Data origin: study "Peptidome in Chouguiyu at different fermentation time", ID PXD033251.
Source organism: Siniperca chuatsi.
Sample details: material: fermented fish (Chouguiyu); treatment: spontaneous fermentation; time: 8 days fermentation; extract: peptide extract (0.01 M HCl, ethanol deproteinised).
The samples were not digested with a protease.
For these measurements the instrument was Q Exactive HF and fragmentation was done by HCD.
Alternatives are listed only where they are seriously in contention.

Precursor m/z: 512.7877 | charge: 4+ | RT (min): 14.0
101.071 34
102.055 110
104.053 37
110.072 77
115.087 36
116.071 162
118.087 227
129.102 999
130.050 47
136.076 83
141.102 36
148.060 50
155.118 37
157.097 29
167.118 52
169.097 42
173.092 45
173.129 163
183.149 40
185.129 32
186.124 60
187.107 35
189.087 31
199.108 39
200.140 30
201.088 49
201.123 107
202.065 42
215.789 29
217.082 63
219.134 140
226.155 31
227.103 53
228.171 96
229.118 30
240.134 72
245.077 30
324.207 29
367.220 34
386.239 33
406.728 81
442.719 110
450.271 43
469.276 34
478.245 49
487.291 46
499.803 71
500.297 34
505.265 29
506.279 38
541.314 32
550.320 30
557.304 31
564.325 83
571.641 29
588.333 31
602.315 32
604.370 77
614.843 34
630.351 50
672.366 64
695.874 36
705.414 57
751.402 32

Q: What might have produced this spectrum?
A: VKKEGGKATVETDTGKTVTV 99%

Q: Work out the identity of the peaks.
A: 102.055: Imm-E, 118.087: y1, 201.123: y2-H2O, 219.134: y2, 228.171: b2, 386.239: KKE internal, 450.271: b9(2+), 499.803: b10(2+), 564.325: b11(2+), 604.370: y6, 614.843: b12(2+), 672.366: b13(2+), 705.414: y7, 751.402: b15(2+)

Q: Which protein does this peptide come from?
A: Fast skeletal muscle myosin heavy chain isoform 2 (G0YU49), residues 53 to 72 (not unique: other genes encoding it, 3).

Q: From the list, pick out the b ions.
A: b2, b9, b10, b11, b12, b13 and b15.